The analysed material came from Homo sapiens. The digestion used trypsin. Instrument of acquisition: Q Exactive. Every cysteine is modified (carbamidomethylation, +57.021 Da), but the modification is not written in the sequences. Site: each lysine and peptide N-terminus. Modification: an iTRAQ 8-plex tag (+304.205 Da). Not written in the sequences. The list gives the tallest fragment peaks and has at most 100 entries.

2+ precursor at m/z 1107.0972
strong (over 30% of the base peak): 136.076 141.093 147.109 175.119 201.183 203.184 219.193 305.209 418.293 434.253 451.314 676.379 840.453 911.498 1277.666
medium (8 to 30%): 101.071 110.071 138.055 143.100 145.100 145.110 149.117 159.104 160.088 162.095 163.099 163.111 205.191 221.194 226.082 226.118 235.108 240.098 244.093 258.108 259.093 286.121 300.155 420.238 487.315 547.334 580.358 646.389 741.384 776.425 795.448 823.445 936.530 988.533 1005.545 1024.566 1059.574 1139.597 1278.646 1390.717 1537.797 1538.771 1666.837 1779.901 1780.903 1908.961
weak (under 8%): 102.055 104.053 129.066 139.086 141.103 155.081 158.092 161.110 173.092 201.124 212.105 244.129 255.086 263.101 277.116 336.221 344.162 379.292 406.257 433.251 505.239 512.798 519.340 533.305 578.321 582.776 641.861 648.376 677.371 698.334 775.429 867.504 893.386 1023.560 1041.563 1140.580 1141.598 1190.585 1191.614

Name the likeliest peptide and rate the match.
ELEFLSMANVELSSLAR [99%]

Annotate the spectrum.
imm E 102.055; imm M 104.053; y1-NH3 158.092; y1 175.119; cleaved tag 305.209; a1 406.257; b1 434.253; a2 519.340; y5 533.305; b2 547.334; y6 646.389; a3 648.376; b3 676.379; y7 775.429; a4 795.448; b4 823.445; b5 936.530; y9 988.533; b6-H2O 1005.545; b6 1023.560; y10-H2O 1041.563; y10 1059.574; y12 1277.666; y13 1390.717; y14 1537.797; y15 1666.837; y16 1779.901

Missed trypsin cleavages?
None were missed.

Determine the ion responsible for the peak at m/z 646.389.
The annotation at m/z 646.389 is y6, which stands for the last 6 residues (LSSLAR), charge 1+.